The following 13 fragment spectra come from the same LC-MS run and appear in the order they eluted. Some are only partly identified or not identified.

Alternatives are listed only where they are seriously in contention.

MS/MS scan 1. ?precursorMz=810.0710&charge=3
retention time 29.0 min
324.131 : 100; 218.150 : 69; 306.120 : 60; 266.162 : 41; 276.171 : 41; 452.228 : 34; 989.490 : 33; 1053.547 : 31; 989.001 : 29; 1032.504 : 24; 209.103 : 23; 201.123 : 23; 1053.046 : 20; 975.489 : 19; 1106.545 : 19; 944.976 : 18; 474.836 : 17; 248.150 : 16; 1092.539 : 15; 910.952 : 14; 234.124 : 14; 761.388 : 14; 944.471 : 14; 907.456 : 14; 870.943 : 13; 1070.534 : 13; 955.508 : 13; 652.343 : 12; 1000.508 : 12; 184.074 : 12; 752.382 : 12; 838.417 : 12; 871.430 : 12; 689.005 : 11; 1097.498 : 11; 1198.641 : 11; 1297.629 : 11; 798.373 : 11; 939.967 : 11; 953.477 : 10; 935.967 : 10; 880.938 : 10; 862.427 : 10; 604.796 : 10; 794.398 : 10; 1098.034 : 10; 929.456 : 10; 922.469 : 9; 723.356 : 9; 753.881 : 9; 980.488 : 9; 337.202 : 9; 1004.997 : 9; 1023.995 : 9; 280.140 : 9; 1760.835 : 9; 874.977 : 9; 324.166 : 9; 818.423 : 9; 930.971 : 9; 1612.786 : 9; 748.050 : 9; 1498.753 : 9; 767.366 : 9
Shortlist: {"DAHKSEVAHRFKDLGEENFKA": "99%"}
Assigned peaks:
218.15 → y2
907.46 → y8
1297.63 → y11
989.00 → y17^2
1053.05 → y18^2
748.05 → y19^3
324.13 → b3
452.23 → b4
767.37 → b7
838.42 → b8
761.39 → b13^2
910.95 → b16^2
975.49 → b17^2
1032.50 → b18^2
201.12 → y2-17
980.49 → y17-17^2
306.12 → b3-18
752.38 → b13-18^2
1024.00 → b18-17^2
209.10 → int AH
266.16 → int HK
276.17 → int FK
337.20 → int AHK
1053.55 → y18^2 isotope

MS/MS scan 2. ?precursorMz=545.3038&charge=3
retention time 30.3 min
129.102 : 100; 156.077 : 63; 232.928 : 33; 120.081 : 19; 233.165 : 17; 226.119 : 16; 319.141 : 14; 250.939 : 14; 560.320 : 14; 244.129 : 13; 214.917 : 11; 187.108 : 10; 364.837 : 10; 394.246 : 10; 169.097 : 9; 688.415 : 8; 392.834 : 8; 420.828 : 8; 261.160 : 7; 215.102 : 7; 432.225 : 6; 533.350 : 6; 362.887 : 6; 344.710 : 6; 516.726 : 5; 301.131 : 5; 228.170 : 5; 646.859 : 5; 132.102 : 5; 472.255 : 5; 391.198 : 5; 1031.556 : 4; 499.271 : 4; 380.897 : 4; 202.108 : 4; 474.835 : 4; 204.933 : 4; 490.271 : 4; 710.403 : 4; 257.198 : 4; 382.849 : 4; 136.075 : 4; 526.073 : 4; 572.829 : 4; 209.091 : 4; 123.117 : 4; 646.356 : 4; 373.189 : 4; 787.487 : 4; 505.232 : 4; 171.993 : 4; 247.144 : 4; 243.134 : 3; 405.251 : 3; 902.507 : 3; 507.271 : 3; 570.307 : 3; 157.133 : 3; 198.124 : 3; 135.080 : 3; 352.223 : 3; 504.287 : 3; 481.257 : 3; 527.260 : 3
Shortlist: {"VDKFLEDVKKLYH": "99%"}
Assigned peaks:
156.08 → y1
319.14 → y2
432.23 → y3
560.32 → y4
688.42 → y5
344.71 → y5^2
787.49 → y6
394.25 → y6^2
902.51 → y7
1031.56 → y8
572.83 → y9^2
646.36 → y10^2
710.40 → y11^2
215.10 → b2
490.27 → b4
301.13 → y2-18
507.27 → y8-18^2
472.26 → b4-18
187.11 → a2
391.20 → int DKF
405.25 → int KLY
505.23 → int FLED
120.08 → imm. F
136.08 → imm. Y
646.86 → y10^2 isotope

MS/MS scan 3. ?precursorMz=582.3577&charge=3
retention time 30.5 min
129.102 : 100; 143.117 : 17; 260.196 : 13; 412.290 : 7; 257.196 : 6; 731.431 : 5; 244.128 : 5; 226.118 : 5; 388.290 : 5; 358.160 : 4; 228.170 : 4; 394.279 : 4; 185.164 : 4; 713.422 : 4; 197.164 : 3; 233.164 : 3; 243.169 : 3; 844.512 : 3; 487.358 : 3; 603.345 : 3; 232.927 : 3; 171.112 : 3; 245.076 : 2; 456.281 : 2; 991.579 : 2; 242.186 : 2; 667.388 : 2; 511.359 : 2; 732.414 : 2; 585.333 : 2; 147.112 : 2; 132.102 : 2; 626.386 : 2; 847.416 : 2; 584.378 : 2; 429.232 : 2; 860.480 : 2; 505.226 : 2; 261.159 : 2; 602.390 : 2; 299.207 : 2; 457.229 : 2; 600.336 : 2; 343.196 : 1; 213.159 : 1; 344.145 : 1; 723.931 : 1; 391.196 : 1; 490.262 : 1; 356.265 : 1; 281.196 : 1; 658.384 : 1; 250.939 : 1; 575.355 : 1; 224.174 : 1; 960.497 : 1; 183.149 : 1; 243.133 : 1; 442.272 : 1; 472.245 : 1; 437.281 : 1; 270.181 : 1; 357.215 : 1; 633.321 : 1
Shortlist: {"GLKLVDKFLEDVKKL": "99%"}
Assigned peaks:
132.10 → y1
260.20 → y2
388.29 → y3
487.36 → y4
602.39 → y5
731.43 → y6
844.51 → y7
991.58 → y8
667.39 → y11^2
723.93 → y12^2
171.11 → b2
299.21 → b3
412.29 → b4
511.36 → b5
626.39 → b6
242.19 → y2-18
243.17 → y2-17
584.38 → y5-18
713.42 → y6-18
357.22 → y6-18^2
658.38 → y11-18^2
281.20 → b3-18
394.28 → b4-18
442.27 → b8-18^2
143.12 → a2
343.20 → int VDK
344.15 → int EDV
356.27 → int VKK
358.16 → int LED
391.20 → int DKF
456.28 → int KLVD
457.23 → int LEDV
490.26 → int VDKF
505.23 → int FLED

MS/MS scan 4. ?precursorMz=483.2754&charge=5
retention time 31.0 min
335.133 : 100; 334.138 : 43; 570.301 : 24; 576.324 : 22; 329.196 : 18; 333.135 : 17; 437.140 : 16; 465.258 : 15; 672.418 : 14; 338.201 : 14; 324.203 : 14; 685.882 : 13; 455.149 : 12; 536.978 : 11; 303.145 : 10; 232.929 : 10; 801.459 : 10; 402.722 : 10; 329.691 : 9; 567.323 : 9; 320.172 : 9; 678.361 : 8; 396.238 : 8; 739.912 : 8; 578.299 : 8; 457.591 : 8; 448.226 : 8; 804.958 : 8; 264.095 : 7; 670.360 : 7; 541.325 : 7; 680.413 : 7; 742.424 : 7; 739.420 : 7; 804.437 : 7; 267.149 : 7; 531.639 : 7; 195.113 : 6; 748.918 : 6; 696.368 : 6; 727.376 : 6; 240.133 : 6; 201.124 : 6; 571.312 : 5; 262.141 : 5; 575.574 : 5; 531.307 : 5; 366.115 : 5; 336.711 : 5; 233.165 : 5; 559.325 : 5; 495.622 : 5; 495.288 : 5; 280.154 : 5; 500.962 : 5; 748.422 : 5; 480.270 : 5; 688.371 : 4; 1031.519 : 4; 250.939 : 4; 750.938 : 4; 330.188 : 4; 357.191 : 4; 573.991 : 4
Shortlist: {"YRQKVEPLRAELQEGARQKL": "90%"}
Assigned peaks:
672.42 → y6
336.71 → y6^2
801.46 → y7
465.26 → y8^2
804.96 → y14^2
536.98 → y14^3
320.17 → b2
448.23 → b3
576.32 → b4
338.20 → b5^2
804.44 → b6
402.72 → b6^2
685.88 → b11^2
457.59 → b11^3
742.42 → b12^2
495.29 → b12^3
303.15 → b2-17
280.15 → b4-17^2
329.20 → b5-18^2
329.69 → b5-17^2
357.19 → int RAE
567.32 → int PLRAE
680.41 → int PLRAEL
495.62 → b12^3 isotope

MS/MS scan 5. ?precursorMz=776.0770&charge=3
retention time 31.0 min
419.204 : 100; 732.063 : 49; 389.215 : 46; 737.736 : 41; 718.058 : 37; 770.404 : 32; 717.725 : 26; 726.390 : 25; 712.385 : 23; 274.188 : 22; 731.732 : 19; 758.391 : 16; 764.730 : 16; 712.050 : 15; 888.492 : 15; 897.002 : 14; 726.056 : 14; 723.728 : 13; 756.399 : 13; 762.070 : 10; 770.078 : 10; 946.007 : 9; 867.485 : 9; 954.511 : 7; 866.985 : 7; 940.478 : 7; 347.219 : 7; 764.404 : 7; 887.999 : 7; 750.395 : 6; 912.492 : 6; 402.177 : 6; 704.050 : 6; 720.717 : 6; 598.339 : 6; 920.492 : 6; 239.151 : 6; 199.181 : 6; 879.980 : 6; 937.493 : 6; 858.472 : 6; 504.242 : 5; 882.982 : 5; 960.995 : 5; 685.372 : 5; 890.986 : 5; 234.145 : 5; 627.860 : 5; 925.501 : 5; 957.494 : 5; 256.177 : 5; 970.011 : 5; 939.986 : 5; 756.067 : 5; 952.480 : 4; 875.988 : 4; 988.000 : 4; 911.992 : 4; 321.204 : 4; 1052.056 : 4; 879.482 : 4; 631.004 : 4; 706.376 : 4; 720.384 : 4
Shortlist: {"RFDPVRGEVPPRYPRDVRD": "60%"}
Assigned peaks:
389.22 → y3
504.24 → y4
685.37 → y11^2
954.51 → y16^2
419.20 → b3
957.49 → b8
911.99 → b15^2
946.01 → y16-17^2
402.18 → b3-17
961.00 → b16-17^2
770.08 → p-18^3
770.40 → p-17^3
912.49 → b15^2 isotope

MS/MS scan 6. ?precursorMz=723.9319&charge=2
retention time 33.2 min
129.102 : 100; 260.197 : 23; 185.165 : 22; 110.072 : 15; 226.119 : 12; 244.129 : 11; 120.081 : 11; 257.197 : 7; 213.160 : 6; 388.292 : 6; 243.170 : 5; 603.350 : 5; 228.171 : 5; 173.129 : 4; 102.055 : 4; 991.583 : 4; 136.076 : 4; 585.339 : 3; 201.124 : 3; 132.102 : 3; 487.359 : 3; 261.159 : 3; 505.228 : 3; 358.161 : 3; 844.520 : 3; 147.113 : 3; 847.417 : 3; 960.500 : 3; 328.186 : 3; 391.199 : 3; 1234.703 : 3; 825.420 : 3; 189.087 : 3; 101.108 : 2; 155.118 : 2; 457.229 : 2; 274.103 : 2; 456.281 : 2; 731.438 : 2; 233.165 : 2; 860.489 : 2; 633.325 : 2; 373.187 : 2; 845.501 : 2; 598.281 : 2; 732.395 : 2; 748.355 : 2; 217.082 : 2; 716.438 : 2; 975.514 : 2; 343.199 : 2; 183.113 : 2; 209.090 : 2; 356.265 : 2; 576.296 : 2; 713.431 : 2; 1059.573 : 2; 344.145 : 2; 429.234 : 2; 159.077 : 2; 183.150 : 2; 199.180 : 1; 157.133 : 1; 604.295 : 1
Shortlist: {"LVDKFLEDVKKL": "99%"}
Assigned peaks:
132.10 → y1
260.20 → y2
388.29 → y3
487.36 → y4
844.52 → y7
991.58 → y8
1234.70 → y10
213.16 → b2
328.19 → b3
456.28 → b4
603.35 → b5
716.44 → b6
960.50 → b8
1059.57 → b9
243.17 → y2-17
585.34 → b5-18
185.17 → a2
343.20 → int VDK
344.15 → int EDV
356.27 → int VKK
358.16 → int LED
391.20 → int DKF
457.23 → int LEDV
505.23 → int FLED
101.11 → imm. K
102.06 → imm. E
120.08 → imm. F

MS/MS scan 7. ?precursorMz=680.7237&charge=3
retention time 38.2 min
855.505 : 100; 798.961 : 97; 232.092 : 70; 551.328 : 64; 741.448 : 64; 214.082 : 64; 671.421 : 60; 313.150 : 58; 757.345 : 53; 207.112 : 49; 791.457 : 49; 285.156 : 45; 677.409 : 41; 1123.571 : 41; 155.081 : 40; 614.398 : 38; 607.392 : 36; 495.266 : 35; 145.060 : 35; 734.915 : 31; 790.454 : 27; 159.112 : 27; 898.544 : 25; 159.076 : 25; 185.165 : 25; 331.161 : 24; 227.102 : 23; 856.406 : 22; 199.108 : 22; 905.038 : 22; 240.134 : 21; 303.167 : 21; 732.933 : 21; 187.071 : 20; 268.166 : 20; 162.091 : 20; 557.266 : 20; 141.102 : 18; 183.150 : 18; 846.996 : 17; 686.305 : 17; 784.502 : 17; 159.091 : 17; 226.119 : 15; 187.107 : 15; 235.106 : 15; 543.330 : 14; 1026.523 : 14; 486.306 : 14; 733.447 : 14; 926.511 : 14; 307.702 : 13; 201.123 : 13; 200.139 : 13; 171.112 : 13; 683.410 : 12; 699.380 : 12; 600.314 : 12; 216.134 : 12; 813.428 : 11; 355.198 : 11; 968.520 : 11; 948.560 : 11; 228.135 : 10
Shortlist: {"SGSVIDQSRVLNLGPITRK": "99%"}
Assigned peaks:
614.40 → y5
307.70 → y5^2
671.42 → y6
784.50 → y7
898.54 → y8
741.45 → y13^2
798.96 → y14^2
855.51 → y15^2
905.04 → y16^2
948.56 → y17^2
145.06 → b2
232.09 → b3
331.16 → b4
732.93 → y13-17^2
790.45 → y14-17^2
847.00 → y15-17^2
214.08 → b3-18
313.15 → b4-18
303.17 → a4
155.08 → int GP
159.11 → int SV-28
171.11 → int LG
187.11 → int SV
200.14 → int LN-28
228.14 → int LN
268.17 → int LGP
285.16 → int NLG

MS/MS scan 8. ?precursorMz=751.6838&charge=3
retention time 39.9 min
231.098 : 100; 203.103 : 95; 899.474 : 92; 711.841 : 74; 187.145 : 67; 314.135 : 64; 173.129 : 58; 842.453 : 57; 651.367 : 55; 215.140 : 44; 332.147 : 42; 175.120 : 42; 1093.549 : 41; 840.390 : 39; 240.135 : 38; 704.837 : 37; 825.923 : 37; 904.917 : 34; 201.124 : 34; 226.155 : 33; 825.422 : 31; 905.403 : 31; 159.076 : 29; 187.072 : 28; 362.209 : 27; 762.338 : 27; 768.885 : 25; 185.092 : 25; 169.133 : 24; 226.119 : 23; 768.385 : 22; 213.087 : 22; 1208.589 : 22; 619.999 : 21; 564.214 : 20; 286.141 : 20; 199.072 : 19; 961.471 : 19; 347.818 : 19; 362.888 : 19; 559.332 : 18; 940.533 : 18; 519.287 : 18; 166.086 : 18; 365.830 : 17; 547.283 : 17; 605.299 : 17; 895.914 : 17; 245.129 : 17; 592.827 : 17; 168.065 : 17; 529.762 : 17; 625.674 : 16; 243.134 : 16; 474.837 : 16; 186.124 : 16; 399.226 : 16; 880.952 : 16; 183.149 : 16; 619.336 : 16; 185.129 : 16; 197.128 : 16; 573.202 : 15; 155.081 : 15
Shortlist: {"TETIEGVDAEDGHGPGEQQKR": "99%"}
Assigned peaks:
175.12 → y1
559.33 → y4
842.45 → y7
899.47 → y8
1093.55 → y10
547.28 → y10^2
1208.59 → y11
704.84 → y13^2
762.34 → y14^2
840.39 → y16^2
904.92 → y17^2
961.47 → y18^2
231.10 → b2
332.15 → b3
825.42 → y7-17
895.91 → y17-18^2
213.09 → b2-18
314.14 → b3-18
203.10 → a2
155.08 → int GP
159.08 → int EG-28
187.07 → int EG
187.15 → int TI-28
197.13 → int TI-18
215.14 → int TI
243.13 → int IE
286.14 → int EGV
399.23 → int IEGV

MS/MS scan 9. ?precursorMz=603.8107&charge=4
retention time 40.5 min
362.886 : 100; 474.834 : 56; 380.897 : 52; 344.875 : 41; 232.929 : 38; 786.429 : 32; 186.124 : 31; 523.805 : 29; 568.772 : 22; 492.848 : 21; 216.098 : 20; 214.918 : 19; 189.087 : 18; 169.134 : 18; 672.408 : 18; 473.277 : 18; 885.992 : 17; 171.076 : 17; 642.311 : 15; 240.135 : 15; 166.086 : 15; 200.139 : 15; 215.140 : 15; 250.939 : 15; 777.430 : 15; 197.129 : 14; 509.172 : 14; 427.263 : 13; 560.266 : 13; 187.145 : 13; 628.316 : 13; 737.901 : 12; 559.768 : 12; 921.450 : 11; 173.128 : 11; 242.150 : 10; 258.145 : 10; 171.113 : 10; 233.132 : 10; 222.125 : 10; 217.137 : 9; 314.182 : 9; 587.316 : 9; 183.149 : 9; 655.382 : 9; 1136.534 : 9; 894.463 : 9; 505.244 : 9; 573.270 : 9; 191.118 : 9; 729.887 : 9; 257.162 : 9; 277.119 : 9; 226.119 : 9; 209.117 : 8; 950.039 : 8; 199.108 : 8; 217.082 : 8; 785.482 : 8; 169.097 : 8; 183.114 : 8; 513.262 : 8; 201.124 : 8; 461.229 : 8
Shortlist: {"KDSGRDYVSQFEGSALGKQLNL": "90%"}
Assigned peaks:
672.41 → y6
785.48 → y7
166.09 → b3^2
921.45 → b8
461.23 → b8^2
1136.53 → b10
568.77 → b10^2
642.31 → b11^2
655.38 → y6-17
226.12 → b2-18
559.77 → b10-18^2
560.27 → b10-17^2

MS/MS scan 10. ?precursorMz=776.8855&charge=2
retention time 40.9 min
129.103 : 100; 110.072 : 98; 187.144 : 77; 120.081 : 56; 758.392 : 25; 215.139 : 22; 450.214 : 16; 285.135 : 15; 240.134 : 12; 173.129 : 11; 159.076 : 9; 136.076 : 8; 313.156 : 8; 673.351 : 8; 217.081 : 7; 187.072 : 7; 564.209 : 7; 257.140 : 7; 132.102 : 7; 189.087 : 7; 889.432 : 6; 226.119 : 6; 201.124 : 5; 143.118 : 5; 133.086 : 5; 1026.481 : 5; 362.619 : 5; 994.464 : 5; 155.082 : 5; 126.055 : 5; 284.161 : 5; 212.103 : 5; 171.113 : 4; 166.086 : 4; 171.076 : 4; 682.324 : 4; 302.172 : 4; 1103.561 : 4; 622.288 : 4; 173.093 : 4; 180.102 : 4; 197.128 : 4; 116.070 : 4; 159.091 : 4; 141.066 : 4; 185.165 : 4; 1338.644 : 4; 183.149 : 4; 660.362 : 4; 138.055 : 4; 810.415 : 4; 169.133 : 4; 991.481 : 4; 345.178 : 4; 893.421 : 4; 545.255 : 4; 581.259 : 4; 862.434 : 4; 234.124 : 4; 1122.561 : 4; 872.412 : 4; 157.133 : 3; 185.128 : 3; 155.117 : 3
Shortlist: {"TISEKTSDQIHFF": "99%"}
Assigned peaks:
166.09 → y1
313.16 → y2
450.21 → y3
893.42 → y7
994.46 → y8
1122.56 → y9
1338.64 → y11
215.14 → b2
302.17 → b3
660.36 → b6
1103.56 → b10
197.13 → b2-18
284.16 → b3-18
187.14 → a2
171.08 → int TS-18
173.13 → int IS-28
189.09 → int TS
201.12 → int IS
217.08 → int SE
257.14 → int HF-28
285.14 → int HF
345.18 → int SEK
110.07 → imm. H
120.08 → imm. F

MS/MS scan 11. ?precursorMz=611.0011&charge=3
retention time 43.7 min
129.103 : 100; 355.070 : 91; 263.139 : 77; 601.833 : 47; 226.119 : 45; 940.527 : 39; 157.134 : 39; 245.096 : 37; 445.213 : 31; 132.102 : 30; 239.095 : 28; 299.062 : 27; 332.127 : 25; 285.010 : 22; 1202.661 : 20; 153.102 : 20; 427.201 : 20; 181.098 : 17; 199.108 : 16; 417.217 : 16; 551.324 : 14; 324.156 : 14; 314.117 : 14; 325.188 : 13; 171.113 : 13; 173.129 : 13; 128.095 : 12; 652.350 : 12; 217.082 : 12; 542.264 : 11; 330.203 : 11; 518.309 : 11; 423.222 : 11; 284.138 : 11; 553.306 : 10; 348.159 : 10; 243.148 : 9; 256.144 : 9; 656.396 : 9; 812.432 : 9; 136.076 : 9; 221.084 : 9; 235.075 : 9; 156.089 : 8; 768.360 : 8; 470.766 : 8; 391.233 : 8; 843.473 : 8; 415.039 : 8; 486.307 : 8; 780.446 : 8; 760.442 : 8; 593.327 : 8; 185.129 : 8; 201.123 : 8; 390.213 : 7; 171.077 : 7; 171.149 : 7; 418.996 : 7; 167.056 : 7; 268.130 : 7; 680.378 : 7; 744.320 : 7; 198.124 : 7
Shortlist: {"AIPM[Oxidation]SIPPEVKFNKPF": "90%"}
Assigned peaks:
263.14 → y2
391.23 → y3
652.35 → y5
780.45 → y6
553.31 → y9^2
1202.66 → y10
601.83 → y10^2
185.13 → b2
157.13 → a2
314.12 → int PM[Oxidation]S-18
324.16 → int PPE
332.13 → int PM[Oxidation]S
348.16 → int M[Oxidation]SI
390.21 → int KFN
423.22 → int PPEV
445.21 → int IPM[Oxidation]S
518.31 → int KFNK
542.26 → int PM[Oxidation]SIP

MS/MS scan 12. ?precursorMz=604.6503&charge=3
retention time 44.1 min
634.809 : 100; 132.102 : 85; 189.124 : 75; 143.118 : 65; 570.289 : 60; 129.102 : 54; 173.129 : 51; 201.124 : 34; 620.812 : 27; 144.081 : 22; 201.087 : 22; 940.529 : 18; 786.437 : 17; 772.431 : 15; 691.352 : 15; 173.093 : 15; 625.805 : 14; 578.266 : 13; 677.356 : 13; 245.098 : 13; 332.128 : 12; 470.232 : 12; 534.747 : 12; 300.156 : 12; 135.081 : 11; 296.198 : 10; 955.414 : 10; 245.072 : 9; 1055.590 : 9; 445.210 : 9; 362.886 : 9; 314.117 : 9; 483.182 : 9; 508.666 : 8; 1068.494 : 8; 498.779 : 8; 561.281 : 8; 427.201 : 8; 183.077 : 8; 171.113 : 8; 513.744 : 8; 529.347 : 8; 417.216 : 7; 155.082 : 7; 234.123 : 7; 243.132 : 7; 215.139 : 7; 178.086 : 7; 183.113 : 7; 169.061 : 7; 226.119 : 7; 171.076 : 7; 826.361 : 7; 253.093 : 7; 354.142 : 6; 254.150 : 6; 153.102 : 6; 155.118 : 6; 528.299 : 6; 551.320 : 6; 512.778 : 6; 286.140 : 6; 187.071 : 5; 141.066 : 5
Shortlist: {"LSLGTKADTHDEILEGL": "99%"}
Assigned peaks:
132.10 → y1
189.12 → y2
201.12 → b2
786.44 → b8
512.78 → b10^2
570.29 → b11^2
634.81 → b12^2
691.35 → b13^2
171.11 → y2-18
300.16 → y3-18
183.11 → b2-18
296.20 → b3-18
561.28 → b11-18^2
625.81 → b12-18^2
173.13 → a2
187.07 → int AD
215.14 → int EI-28
243.13 → int EI
253.09 → int HD
354.14 → int DTH
483.18 → int THDE

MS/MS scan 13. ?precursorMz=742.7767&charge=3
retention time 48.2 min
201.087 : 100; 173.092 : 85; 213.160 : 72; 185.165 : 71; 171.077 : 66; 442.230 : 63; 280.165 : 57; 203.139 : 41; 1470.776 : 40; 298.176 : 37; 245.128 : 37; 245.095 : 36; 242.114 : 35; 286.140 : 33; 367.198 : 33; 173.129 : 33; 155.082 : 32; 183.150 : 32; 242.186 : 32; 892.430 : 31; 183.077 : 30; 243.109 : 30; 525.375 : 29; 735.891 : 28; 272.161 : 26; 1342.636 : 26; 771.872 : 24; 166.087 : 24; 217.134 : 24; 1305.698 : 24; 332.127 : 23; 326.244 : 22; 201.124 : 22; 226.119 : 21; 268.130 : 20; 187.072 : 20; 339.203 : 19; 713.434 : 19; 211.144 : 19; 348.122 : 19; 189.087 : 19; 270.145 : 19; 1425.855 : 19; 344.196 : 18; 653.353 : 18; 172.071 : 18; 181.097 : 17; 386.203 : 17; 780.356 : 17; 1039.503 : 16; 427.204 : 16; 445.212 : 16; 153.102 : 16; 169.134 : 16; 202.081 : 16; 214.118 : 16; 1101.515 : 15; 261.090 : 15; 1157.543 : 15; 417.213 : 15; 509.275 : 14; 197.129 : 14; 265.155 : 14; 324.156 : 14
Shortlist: {"LVLKAPDKNVIFSPLSISTAL": "90%"}
Assigned peaks:
203.14 → y2
213.16 → b2
326.24 → b3
525.38 → b5
1425.86 → b13
713.43 → b13^2
185.17 → a2

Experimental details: The sample analysed here came from Homo sapiens. Experimental condition: material: urine; method: CE-MS/MS, Orbitrap Velos, positive mode, HCD. These peptides were analyzed without prior protease digestion.